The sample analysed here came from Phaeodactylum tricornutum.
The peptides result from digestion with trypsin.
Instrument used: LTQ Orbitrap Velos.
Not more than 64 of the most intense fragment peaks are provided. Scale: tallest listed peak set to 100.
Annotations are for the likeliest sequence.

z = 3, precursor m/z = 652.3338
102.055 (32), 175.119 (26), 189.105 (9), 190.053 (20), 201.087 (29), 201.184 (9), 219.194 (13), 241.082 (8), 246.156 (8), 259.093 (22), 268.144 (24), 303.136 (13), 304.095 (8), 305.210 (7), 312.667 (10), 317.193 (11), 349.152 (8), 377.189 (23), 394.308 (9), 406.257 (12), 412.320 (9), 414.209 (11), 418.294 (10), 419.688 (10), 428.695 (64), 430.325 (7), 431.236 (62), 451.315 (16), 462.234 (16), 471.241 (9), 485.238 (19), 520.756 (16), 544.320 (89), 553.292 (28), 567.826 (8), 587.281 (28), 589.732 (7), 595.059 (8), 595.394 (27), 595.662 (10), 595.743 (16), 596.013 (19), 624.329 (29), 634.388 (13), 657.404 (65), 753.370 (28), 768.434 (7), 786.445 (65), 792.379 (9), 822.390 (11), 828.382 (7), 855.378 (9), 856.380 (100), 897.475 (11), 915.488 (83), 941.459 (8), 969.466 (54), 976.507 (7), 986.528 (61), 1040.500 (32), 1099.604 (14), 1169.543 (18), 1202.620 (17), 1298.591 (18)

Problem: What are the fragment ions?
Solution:
856.38	b5
544.32	y5
915.49	y8
786.45	y7
657.40	y6
431.24	y4
986.53	y9
969.47	b6
1040.50	b7
102.06	imm. E
201.09	internal AE
624.33	b3
753.37	b4
553.29	b2
175.12	y1
259.09	internal EE
1169.54	b8
1298.59	b9
1202.62	y11
1099.60	y10
406.26	b1
897.48	y8-H2O
414.21	y4-NH3
317.19	y3
792.38	b5-CH4SO
304.10	internal AEC
246.16	y2
241.08	internal EE-H2O
976.51	b7-CH4SO
305.21	whole tag
768.43	y7-H2O

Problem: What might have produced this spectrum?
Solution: [+304.2054]-TM[+15.9949]AECLAEELINAAR
Reliability: 0.99
Also possible: none found

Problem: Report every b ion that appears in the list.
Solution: b1, b2, b3, b4, b5, b6, b7, b8 and b9.